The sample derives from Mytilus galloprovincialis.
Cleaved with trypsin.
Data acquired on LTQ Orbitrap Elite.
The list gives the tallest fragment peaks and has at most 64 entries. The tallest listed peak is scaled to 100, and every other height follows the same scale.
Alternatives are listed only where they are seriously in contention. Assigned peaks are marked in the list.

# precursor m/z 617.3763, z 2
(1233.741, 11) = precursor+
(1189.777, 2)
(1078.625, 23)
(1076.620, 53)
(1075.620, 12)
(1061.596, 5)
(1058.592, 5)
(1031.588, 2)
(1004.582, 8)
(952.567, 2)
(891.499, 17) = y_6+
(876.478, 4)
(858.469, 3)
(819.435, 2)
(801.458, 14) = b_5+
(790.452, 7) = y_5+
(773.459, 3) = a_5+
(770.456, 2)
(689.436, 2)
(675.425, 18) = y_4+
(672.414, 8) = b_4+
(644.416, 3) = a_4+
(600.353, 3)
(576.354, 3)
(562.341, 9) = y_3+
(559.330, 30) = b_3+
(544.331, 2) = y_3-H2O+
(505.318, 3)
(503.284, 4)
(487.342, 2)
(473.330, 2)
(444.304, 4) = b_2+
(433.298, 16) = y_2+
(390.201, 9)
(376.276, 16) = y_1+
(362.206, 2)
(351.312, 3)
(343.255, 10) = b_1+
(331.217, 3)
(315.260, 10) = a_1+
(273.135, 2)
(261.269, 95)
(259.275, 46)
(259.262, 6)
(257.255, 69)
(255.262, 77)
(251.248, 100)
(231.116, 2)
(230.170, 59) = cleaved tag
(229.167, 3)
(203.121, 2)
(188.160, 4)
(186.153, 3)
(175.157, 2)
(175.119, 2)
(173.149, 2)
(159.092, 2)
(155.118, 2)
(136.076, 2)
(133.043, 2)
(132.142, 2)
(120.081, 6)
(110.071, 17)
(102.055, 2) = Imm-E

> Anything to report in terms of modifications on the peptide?
Yes, it carries a TMT 6/10/11-plex tag on the N-terminus and a TMT 6/10/11-plex tag on K7.

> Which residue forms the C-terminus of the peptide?
The residue is lysine (K).

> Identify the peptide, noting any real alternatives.
* [TMT6plex]-LTDLEGK[TMT6plex]	99%